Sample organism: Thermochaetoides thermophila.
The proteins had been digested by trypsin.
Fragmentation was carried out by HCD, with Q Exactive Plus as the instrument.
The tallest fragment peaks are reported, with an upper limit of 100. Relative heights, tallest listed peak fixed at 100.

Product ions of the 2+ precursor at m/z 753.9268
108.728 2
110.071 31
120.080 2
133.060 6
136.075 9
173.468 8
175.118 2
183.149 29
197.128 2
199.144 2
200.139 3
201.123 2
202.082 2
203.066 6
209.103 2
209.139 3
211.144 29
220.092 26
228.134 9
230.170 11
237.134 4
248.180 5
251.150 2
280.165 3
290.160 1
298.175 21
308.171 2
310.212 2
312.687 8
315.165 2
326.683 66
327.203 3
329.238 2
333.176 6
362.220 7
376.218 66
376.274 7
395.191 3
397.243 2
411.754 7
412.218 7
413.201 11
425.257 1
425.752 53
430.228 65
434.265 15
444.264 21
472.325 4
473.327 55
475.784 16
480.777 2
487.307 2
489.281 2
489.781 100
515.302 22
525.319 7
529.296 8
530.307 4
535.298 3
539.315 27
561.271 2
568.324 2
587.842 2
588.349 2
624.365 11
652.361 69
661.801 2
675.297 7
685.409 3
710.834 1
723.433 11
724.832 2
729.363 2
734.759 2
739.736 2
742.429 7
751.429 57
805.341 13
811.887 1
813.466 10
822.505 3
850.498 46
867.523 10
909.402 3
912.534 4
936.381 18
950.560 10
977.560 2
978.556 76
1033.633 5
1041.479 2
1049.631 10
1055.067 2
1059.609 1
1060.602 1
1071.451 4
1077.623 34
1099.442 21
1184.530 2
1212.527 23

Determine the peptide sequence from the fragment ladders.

A precursor at m/z 753.9268 with charge 2+ means a neutral mass of 1505.839 Da.

y fragments, read from the C-terminus, starting with one water and one proton (19.018):
y1 133.060: +114.042 = N
y2 220.092: +87.032 = S
y3 333.176: +113.084 = L/I
y4 430.228: +97.052 = P
y5 529.296: +99.068 = V
What remains between the final y ion and the whole peptide (MH+)? 977.55 = unidentified residues

b-ion series, N-terminus onward, starting at 1.007 (a proton):
b1 329.238: +328.231 = V with the terminal +229.16
b2 444.264: +115.026 = D
b3 515.302: +71.038 = A
b4 652.361: +137.059 = H
b5 751.429: +99.068 = V
b6 850.498: +99.069 = V
b7 978.556: +128.058 = Q
b8 1077.623: +99.067 = V

Peptide match [TMT6plex]-VDAHVVQVPLSN; calc. mass 1505.840 Da. The mass differences alone cannot distinguish L from I.

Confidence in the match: 0.99
Peak annotations: 110.071 (immonium H), 133.060 (y1), 183.149 (internal PL-CO), 197.128 (internal VP), 199.144 (internal VV), 200.139 (internal VQ-CO), 201.123 (internal LS), 202.082 (y2-H2O), 203.066 (y2-NH3), 209.103 (internal AH), 209.139 (internal HV-CO), 211.144 (internal PL), 220.092 (y2), 228.134 (internal VQ), 230.170 (intact tag), 237.134 (internal HV), 280.165 (internal PLS-H2O), 298.175 (internal PLS), 308.171 (internal AHV), 310.212 (internal VPL), 315.165 (y3-H2O), 327.203 (internal VVQ), 329.238 (b1), 333.176 (y3), 397.243 (internal VPLS), 412.218 (y4-H2O), 413.201 (y4-NH3), 425.752 (b6 2+), 430.228 (y4), 444.264 (b2), 480.777 (b7-H2O 2+), 487.307 (a3), 489.781 (b7 2+), 515.302 (b3), 529.296 (y5), 530.307 (b8-H2O 2+), 539.315 (b8 2+), 587.842 (b9 2+), 624.365 (a4), 652.361 (b4), 723.433 (a5), 751.429 (b5), 822.505 (a6), 850.498 (b6), 950.560 (a7), 978.556 (b7), 1049.631 (a8), 1059.609 (b8-H2O), 1060.602 (b8-NH3), 1077.623 (b8)